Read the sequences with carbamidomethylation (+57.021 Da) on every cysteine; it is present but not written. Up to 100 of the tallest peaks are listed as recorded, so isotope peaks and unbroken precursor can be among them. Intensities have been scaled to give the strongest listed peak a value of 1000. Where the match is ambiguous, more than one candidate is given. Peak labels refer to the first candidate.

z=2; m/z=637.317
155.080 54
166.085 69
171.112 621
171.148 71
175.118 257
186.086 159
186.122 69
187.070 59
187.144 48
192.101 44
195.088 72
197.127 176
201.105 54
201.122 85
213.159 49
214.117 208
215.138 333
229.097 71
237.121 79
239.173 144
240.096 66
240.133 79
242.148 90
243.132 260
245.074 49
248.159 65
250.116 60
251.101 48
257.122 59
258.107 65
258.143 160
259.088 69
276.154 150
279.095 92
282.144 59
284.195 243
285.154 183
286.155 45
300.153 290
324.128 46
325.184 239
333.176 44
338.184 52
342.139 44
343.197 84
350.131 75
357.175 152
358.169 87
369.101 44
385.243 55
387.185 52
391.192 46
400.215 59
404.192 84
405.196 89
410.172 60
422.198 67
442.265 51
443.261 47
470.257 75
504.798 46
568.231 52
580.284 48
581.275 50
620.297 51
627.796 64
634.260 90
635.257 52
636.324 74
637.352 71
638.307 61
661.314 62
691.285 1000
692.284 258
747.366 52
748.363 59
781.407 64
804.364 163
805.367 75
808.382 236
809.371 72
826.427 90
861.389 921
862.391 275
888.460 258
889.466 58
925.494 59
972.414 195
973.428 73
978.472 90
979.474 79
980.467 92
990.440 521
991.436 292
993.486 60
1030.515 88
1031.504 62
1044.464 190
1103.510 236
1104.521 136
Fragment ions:
276.154  y2 +EK
405.196  y3 +E
634.260  y6 +GGD
691.285  y7 +G
804.364  y8 +I
861.389  y9 +G
990.440  y10 +E
1103.510  y11 +I
171.112  b2 +AV
284.195  b3 +I
470.257  b5 +EG
258.143  y2-H2O
387.185  y3-H2O
422.198  y9-H2O(2+)
972.414  y10-H2O
980.467  b11-H2O
442.265  a5
282.144  int. IEG-H2O
285.154  int. GIGG
300.153  int. IEG
357.175  int. EGIG
286.155  int. GIGG isotope
692.284  y7 isotope
805.367  y8 isotope
862.391  y9 isotope
991.436  y10 isotope
1104.521  y11 isotope
Proposed sequence: AVIEGIGGGDEEK 99%
Modified residues: none
Molecular formula: C53H88N14O22
Explained intensity: 50%
Bond coverage: 8 of 12
Neutral mass: 1272.619 Da
Order not fixed by the main ion series: A1-V2, G8-D10, E12-K13

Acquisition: Digest: trypsin. Spectrometer: Q Exactive.